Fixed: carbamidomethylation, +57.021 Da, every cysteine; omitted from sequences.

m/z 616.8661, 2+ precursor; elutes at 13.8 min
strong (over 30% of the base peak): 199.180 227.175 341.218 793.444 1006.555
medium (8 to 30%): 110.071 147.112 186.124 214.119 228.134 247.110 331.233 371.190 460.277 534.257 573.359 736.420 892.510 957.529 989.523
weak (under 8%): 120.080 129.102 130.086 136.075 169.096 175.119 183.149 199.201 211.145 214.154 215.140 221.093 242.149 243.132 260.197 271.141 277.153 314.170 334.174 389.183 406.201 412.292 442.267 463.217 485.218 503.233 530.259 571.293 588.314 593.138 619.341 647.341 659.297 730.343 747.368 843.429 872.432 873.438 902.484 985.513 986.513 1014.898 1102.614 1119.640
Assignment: LLNVGYLEALK - low; else LLNVGYIEALK - low
Precursor neutral mass: 1231.718 Da
Marked peaks, taking the likeliest candidate:
  129.102 y1-H2O
  130.086 y1-NH3
  136.075 imm(Y)
  147.112 y1
  186.124 int NV-CO
  199.180 a2
  214.119 int NV
  215.140 int LE-CO
  221.093 int GY
  227.175 b2
  228.134 int LN
  243.132 int LE
  260.197 y2
  271.141 int NVG
  277.153 int YL
  314.170 int LEA
  331.233 y3
  334.174 int GYL
  341.218 b3
  442.267 y4-H2O
  460.277 y4
  463.217 int GYLE
  573.359 y5
  736.420 y6
  793.444 y7
  892.510 y8
  989.523 y9-NH3
  1006.555 y9
  1102.614 y10-NH3
  1119.640 y10

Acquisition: Digestion protease: trypsin. Instrument | Orbitrap Fusion Lumos.